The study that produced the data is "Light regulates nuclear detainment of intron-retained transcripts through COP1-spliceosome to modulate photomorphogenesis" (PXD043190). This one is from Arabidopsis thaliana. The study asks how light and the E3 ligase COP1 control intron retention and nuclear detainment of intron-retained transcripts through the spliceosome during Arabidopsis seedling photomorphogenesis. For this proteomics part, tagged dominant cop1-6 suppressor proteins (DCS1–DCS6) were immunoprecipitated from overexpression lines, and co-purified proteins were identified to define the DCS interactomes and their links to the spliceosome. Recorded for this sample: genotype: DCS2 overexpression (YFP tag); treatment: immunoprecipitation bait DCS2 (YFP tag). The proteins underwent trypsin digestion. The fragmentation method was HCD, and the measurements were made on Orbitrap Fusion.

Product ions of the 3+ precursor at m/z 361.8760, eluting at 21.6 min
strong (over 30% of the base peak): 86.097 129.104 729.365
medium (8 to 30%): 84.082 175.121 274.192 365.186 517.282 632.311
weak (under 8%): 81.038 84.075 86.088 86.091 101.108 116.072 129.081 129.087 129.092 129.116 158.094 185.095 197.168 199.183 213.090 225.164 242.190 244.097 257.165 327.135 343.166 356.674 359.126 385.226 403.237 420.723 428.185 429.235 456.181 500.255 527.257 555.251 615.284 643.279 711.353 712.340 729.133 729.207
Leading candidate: ILKPDNEVR [99%]
Chemical formula: C47H82N14O15
Calculated monoisotopic mass: 1082.6084 Da
Intensity explained: 72%
Bonds covered: 7 of 8
Neutral mass: 1082.606 Da
Residues the ladder does not order: none
Identified fragments: 175.121 [y_1], 274.192 [y_2], 403.237 [y_3], 517.282 [y_4], 632.311 [y_5], 729.365 [y_6], 365.186 [y_6^2+], 429.235 [y_7^2+], 158.094 [y_1-17], 257.165 [y_2-17], 129.087 [y_2-17^2+], 385.226 [y_3-18], 500.255 [y_4-17], 615.284 [y_5-17], 711.353 [y_6-18], 712.340 [y_6-17], 356.674 [y_6-17^2+], 420.723 [y_7-17^2+], 199.183 [a_2], 185.095 [PD-28 internal], 213.090 [PD internal], 242.190 [LK internal], 244.097 [NE internal], 327.135 [PDN internal], 343.166 [NEV internal], 359.126 [DNE internal], 456.181 [PDNE internal], 555.251 [PDNEV internal], 84.082 [imm(K-17)], 86.097 [imm(L/I)], 101.108 [imm(K)], 129.116 [imm(R)]